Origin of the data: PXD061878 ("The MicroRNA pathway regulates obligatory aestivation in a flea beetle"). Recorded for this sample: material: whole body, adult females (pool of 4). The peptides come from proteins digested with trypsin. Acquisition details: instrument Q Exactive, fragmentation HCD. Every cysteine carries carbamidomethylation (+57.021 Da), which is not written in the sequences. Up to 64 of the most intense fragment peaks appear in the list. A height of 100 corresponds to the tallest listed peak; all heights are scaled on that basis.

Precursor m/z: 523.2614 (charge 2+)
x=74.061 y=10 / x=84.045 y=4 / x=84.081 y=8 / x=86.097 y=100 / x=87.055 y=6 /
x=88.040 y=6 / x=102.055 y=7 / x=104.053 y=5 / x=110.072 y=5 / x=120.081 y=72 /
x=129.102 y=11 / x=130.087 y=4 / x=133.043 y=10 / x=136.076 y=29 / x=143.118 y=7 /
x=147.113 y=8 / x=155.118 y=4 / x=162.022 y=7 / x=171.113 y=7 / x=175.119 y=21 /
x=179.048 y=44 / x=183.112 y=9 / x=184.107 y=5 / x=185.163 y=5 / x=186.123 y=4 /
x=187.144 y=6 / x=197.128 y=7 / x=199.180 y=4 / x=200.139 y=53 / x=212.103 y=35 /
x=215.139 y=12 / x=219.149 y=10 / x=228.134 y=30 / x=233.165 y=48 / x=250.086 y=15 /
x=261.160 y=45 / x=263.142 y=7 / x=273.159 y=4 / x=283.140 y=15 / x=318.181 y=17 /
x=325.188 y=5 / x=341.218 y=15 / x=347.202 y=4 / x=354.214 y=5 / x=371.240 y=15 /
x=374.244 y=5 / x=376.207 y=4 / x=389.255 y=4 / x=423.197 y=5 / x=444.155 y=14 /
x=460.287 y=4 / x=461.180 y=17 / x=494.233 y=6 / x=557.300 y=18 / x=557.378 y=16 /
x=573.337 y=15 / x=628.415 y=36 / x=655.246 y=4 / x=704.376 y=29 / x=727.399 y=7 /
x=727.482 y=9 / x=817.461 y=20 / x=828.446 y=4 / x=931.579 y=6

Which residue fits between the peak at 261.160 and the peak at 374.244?
With a residue mass of 113.084, leucine or isoleucine (L/I) matches the gap of 113.084.

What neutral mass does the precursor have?
1044.508 Da, where the mass equals 2 times (m/z − 1.00728).

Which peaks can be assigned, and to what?
179.048 is y1 | 250.086 is y2 | 461.180 is y4 | 261.160 is b2 | 374.244 is b3 | 444.155 is y4-NH3 | 655.246 is y6-NH3 | 233.165 is a2 | 283.140 is internal-PNA | 325.188 is internal-LPN | 423.197 is internal-PNPN | 494.233 is internal-PNPNA | 86.097 is immonium L/I | 87.055 is immonium N | 120.081 is immonium F | 133.043 is immonium C(cam)

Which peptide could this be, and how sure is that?
FILPNPNAC
Match confidence: 0.99

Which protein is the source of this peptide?
MD-2-related lipid-recognition domain-containing protein (PSYICH_LOCUS3732, A0A9P0G5H9), residues 89 to 97.

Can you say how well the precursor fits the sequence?
The mass error is +1.9 ppm, as the calculated m/z is 523.2604.

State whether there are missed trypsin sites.
Zero missed sites.